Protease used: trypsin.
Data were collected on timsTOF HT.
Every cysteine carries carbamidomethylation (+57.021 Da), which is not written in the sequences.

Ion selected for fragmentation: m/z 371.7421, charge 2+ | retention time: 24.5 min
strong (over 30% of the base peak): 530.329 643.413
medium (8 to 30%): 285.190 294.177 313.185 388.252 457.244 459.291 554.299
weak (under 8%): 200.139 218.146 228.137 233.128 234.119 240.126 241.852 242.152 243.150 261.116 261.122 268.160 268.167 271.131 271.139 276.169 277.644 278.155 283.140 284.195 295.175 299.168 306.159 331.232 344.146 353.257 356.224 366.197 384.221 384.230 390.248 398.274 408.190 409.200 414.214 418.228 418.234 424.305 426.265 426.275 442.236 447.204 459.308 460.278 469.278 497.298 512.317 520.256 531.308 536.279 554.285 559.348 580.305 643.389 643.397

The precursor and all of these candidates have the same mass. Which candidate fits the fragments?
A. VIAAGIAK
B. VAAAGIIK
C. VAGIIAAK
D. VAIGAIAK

The answer is A, VIAAGIAK.

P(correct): 0.99
Fragment assignments:
y2-H2O 200.139
y2 218.146
b3 284.195
IAAG internal 313.185
y3 331.232
y4 388.252
y5 459.291
y6 530.329
y7 643.413